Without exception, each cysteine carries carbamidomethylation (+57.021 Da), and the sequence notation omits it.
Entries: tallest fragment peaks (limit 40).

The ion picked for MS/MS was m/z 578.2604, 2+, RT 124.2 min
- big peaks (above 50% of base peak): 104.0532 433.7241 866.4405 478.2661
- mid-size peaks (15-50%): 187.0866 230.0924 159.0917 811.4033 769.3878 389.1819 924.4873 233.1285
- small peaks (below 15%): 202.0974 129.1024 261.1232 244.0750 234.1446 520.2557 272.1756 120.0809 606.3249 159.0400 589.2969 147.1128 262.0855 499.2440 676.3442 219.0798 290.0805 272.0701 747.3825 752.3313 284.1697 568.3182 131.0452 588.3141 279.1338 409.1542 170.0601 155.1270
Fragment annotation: 104.0532 (immonium M), 120.0809 (immonium F), 129.1024 (y1-H2O), 131.0452 (a1), 147.1128 (y1), 159.0400 (b1), 233.1285 (internal-PY-CO), 234.1446 (y2), 261.1232 (internal-PY), 262.0855 (a2), 272.0701 (b2-H2O), 290.0805 (b2), 389.1819 (internal-PYQ), 433.7241 (y7 2+), 478.2661 (y4), 499.2440 (y8 2+), 588.3141 (y5-H2O), 589.2969 (y5-NH3), 606.3249 (y5), 769.3878 (y6), 866.4405 (y7)
Likeliest peptide: [Carbamyl]-DMPYQPFSK
Confidence: very strong, 99%
PTMs: carbamylation on the N-terminus; Molecular formula: C52H74N12O16S; Theoretical neutral mass: 1154.5066 Da; Matched intensity: 66%; Bond coverage: 7 of 8; Protein: Eukaryotic translation initiation factor 3 subunit D (EIF3D, O15371); Residues: 27-35; Taxon: Homo sapiens; Measured neutral mass: 1154.506 Da

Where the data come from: The analysed material came from Homo sapiens. Recorded for this sample: material: cells; strain: 143B.TK- and its rho0 derivative (mixed); method: SILAC labelling, Q Exactive; silac mix: rho0 cells versus parental 143B.TK- cells. Digestion of the proteins employed trypsin. Peptide fragmentation: HCD.